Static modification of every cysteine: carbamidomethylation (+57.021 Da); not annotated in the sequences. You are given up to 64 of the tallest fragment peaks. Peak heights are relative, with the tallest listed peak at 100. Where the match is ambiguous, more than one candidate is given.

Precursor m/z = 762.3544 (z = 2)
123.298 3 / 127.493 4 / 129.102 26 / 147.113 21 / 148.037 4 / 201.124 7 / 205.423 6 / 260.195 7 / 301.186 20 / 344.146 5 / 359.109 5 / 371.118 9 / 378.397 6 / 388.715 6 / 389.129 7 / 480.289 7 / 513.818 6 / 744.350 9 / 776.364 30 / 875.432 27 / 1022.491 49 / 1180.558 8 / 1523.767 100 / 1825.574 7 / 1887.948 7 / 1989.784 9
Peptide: IDDSAFVM(ox)VDNPGK - 0.90
Mass error: -2.0 ppm; Intensity explained: 51%; Bonds covered: 6 of 13; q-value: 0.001; Observed mass: 1522.694 Da; Stretches of unproven order: I1-D3, S4-A5, M8-N11, P12-G13
Fragment assignments: 129.102 y1-H2O; 147.113 y1; 201.124 a2; 301.186 y3; 344.146 b3; 389.129 internal DDSA; 776.364 y7; 875.432 y8; 1022.491 y9; 1180.558 y11

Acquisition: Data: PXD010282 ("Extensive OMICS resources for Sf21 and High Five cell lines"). The study's record names Spodoptera frugiperda and Trichoplusia ni. Sample conditions: strain: High Five; material: cells; extract: tryptic peptides, high pH reversed-phase prefractionated; method: MaxQuant Andromeda peak list, HCD FTMS. The digesting enzyme was trypsin. These are deconvoluted peaks, so an ion of higher charge, the precursor included, can appear at its 1+ m/z.